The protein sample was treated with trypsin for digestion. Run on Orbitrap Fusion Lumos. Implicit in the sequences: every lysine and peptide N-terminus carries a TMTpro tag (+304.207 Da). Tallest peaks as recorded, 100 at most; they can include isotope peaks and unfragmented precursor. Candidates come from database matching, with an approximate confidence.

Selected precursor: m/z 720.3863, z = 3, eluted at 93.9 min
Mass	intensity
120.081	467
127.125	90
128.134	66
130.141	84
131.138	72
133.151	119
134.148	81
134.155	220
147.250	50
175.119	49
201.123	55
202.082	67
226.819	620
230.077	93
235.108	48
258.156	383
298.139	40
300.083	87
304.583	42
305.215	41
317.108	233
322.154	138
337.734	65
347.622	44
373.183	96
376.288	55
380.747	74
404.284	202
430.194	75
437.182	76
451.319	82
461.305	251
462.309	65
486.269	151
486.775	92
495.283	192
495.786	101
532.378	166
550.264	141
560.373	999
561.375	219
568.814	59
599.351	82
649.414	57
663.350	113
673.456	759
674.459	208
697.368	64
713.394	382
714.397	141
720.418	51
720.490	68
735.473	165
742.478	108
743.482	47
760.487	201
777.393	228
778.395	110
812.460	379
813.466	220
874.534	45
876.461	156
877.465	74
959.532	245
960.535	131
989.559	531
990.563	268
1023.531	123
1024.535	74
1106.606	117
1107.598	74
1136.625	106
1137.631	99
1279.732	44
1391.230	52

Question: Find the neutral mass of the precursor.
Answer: 2158.137 Da, obtained as 3 × (m/z − 1.00728).

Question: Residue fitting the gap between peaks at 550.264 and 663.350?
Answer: The match is leucine or isoleucine (L/I): gap 113.086, residue mass 113.084.

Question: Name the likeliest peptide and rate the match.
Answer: VGVLSNDFFVNLLDM(+15.99)R (prob. 99%)

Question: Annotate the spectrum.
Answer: {"175.119": "y1", "322.154": "y2", "437.182": "y3", "550.264": "y4", "663.350": "y5", "777.393": "y6", "876.461": "y7", "1023.531": "y8", "404.284": "b1", "461.305": "b2", "560.373": "b3", "673.456": "b4", "760.487": "b5", "874.534": "b6", "989.559": "b7", "1136.625": "b8", "258.156": "y2-CH4SO", "373.183": "y3-CH4SO", "486.269": "y4-CH4SO", "599.351": "y5-CH4SO", "713.394": "y6-CH4SO", "812.460": "y7-CH4SO", "959.532": "y8-CH4SO", "1106.606": "y9-CH4SO", "742.478": "b5-H2O", "376.288": "a1", "532.378": "a3", "201.123": "int. LS", "202.082": "int. SN", "230.077": "int. ND", "317.108": "int. SND", "430.194": "int. LSND", "120.081": "Imm-F", "305.215": "whole tag", "127.125": "reporter ion", "128.134": "reporter ion", "130.141": "reporter ion", "131.138": "reporter ion", "133.151": "reporter ion", "134.148": "reporter ion", "134.155": "reporter ion", "462.309": "b2 isotope", "561.375": "b3 isotope", "674.459": "b4 isotope", "714.397": "y6-CH4SO isotope", "743.482": "b5-H2O isotope", "778.395": "y6 isotope", "813.466": "y7-CH4SO isotope", "877.465": "y7 isotope", "960.535": "y8-CH4SO isotope", "990.563": "b7 isotope", "1024.535": "y8 isotope", "1137.631": "b8 isotope"}

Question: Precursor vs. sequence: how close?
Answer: Calculated m/z 720.3878 implies an error of -2.1 ppm.

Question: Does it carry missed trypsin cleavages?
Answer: No missed cleavages.

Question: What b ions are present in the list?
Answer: b1, b2, b3, b4, b5, b6, b7 and b8.

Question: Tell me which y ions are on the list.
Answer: y1, y2, y3, y4, y5, y6, y7 and y8.